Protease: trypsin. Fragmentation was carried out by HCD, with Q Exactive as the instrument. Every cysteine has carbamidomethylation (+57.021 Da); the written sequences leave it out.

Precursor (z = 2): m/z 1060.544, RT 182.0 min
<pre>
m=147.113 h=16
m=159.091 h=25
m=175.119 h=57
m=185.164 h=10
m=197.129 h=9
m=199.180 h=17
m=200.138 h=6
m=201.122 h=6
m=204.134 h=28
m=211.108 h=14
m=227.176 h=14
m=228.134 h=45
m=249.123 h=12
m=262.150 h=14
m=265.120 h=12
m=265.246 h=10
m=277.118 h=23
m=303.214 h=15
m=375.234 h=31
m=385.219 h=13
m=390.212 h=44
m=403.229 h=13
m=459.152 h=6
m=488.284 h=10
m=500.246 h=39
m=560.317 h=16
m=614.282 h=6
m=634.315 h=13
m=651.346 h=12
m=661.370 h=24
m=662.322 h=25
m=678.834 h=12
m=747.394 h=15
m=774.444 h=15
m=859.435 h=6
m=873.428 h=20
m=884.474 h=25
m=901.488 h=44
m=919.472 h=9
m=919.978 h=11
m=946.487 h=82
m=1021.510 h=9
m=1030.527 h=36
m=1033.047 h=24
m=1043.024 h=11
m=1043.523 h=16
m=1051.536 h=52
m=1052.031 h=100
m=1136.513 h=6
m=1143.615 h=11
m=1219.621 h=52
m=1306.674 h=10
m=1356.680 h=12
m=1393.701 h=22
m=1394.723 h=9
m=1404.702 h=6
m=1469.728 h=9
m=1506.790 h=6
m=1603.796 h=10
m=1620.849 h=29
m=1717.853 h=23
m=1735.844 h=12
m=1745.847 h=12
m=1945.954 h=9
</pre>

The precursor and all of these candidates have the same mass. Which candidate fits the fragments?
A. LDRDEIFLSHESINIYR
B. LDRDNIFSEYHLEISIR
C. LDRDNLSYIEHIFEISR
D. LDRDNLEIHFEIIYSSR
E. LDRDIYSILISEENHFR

LDRDNLSYIEHIFEISR (C).

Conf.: secure, 99%
Peak labels:
- y1, 175.119
- internal-NL-CO, 200.138
- a2, 201.122
- b2-H2O, 211.108
- internal-NL, 228.134
- internal-FE-CO, 249.123
- y2, 262.150
- internal-FE, 277.118
- y3, 375.234
- b3, 385.219
- b4, 500.246
- b5, 614.282
- y5-NH3, 634.315
- y5, 651.346
- b11^2, 678.834
- y6-NH3, 747.394
- y14-H2O^2, 859.435
- b14^2, 873.428
- y7, 901.488
- y15^2, 946.487
- y8, 1030.527
- precursor-H2O^2, 1051.536
- precursor-NH3^2, 1052.031
- y9, 1143.615
- y10, 1306.674
- y11, 1393.701
- b12, 1469.728
- y12, 1506.790
- y13-NH3, 1603.796
- y13, 1620.849
- y14-H2O, 1717.853
- y14, 1735.844
- b14, 1745.847
- b16, 1945.954